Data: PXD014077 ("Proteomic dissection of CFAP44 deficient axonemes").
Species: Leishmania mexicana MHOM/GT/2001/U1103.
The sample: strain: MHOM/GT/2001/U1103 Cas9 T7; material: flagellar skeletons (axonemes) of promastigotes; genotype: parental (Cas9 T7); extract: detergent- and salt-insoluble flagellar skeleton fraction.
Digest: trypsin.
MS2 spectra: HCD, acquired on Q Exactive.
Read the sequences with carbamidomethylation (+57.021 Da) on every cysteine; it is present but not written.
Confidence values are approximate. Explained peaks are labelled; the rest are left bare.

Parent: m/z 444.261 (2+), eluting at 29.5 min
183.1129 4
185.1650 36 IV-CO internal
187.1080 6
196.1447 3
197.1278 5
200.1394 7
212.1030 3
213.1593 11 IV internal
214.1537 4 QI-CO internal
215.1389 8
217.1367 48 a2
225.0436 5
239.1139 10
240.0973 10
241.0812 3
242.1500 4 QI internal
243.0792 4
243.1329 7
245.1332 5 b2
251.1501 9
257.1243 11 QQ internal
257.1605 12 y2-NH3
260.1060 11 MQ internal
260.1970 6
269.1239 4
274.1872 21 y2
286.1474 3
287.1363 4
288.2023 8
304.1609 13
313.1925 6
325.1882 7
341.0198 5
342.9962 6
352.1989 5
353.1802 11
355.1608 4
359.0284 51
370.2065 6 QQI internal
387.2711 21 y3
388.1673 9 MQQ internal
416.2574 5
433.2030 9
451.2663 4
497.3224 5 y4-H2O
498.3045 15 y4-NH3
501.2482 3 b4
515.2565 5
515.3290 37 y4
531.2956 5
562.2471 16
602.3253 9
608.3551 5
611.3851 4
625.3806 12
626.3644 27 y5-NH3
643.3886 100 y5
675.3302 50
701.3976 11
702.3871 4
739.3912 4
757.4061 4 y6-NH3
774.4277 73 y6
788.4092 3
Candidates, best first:
1. IMQQIVR - confident
Mods: none
Cleavages seen: 5 of 6
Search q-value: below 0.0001
Source protein: U-box domain protein (LMXM_08_29_0780, E9AM00)
Protein's organism: Leishmania mexicana